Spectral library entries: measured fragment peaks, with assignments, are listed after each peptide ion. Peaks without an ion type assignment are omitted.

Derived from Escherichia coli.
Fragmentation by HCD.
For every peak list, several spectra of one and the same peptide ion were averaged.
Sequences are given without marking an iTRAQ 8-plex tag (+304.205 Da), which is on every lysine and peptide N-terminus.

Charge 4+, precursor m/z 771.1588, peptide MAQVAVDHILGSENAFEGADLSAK
101.072 ... 286 imm Q; 102.056 ... 336 imm E; 110.072 ... 858 imm H; 201.125 ... 181 int LS; 244.094 ... 176 int EN; 305.211 ... 386 whole tag; 436.252 ... 180 b1+; 451.318 ... 1000 y1+
522.357 ... 444 y2+; 578.809 ... 448 b8++; 609.389 ... 689 y3+; 635.352 ... 470 b3+; 691.895 ... 269 b10++; 720.409 ... 179 b11++; 828.446 ... 203 b13++; 885.467 ... 446 b14++
920.986 ... 453 b15++; 1019.558 ... 221 b7+
Probability: 99%

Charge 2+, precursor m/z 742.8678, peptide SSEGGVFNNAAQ
101.072 ... 165 imm Q; 130.051 ... 626 y1-NH3+; 147.078 ... 1000 y1+; 218.115 ... 454 y2+; 305.212 ... 345 whole tag; 392.242 ... 174 b1+; 608.320 ... 169 b3+; 722.363 ... 594 b5+
793.429 ... 241 a6+; 821.432 ... 760 b6+; 968.501 ... 255 b7+
Probability: 99%

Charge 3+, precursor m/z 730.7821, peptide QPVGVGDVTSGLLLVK
129.103 ... 84 int VG-CO; 157.098 ... 76 int VG; 305.212 ... 178 whole tag; 433.272 ... 1000 b1+; 451.319 ... 738 y1+; 525.272 ... 125 int PVGVGD; 550.389 ... 508 y2+; 629.395 ... 182 b3+
663.475 ... 308 y3+; 686.418 ... 130 b4+; 776.558 ... 144 y4+; 785.487 ... 157 b5+; 957.537 ... 348 b7+; 1056.607 ... 119 b8+; 1301.709 ... 118 b11+
Probability: 99%

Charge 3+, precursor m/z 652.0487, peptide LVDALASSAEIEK
102.056 ... 189 imm E; 159.077 ... 145 int AS; 201.088 ... 165 int AE; 305.210 ... 213 whole tag; 418.295 ... 388 b1+; 451.317 ... 700 y1+; 517.364 ... 173 b2+; 562.349 ... 158 y2-H2O+
580.360 ... 599 y2+; 632.392 ... 551 b3+; 693.445 ... 294 y3+; 703.429 ... 1000 b4+; 816.513 ... 482 b5+; 822.488 ... 182 y4+; 887.550 ... 238 b6+
Probability: 99%